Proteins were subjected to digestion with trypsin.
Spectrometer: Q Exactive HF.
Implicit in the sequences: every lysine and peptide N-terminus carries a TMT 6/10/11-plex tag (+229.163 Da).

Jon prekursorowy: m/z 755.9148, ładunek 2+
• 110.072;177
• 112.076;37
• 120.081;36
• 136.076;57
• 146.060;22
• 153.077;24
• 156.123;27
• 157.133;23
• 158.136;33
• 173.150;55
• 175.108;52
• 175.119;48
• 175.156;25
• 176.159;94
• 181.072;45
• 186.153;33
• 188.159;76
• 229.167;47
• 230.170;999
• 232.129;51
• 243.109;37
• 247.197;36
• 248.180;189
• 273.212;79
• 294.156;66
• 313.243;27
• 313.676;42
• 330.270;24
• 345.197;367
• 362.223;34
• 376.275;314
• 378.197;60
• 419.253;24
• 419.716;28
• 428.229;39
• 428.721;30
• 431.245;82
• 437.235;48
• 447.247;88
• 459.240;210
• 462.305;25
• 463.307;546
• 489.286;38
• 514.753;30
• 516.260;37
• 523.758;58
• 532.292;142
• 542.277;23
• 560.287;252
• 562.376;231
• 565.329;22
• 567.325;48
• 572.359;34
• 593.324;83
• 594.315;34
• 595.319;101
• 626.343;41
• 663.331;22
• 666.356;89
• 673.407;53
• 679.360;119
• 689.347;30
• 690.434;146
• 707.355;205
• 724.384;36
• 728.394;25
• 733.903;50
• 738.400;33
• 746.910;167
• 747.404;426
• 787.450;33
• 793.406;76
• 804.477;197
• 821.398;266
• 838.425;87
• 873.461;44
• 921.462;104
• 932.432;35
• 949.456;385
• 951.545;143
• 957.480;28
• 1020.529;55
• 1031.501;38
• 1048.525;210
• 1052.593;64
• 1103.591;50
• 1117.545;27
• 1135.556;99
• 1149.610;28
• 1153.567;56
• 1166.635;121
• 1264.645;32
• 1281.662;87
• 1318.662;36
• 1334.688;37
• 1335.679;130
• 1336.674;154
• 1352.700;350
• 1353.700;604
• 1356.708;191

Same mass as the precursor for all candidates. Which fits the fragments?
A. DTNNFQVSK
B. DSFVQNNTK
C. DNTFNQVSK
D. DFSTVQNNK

(C)
The b and y ion matches total 13 for A, 4 for B, 16 for C and 4 for D.

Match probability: 99%
Peak labels: 230.170 = tag ion; 463.307 = y2+; 747.404 = parent-NH3++; 949.456 = b6+; 345.197 = b1+; 376.275 = y1+; 821.398 = b5+; 560.287 = b3+; 562.376 = y3+; 1048.525 = b7+; 459.240 = b2+; 707.355 = b4+; 804.477 = y5+; 746.910 = parent-H2O++; 690.434 = y4+; 951.545 = y6+; 532.292 = a3+; 1166.635 = y8+; 679.360 = a4+; 921.462 = a6+; 1135.556 = b8+; 431.245 = a2+; 793.406 = a5+; 1052.593 = y7+; 1020.529 = a7+; 673.407 = y4-NH3+; 1031.501 = b7-NH3+; 243.109 = int NQ; 120.081 = imm(F); 932.432 = b6-NH3+; 787.450 = y5-NH3+; 689.347 = b4-H2O+; 1149.610 = y8-NH3+; 1117.545 = b8-H2O+; 542.277 = b3-H2O+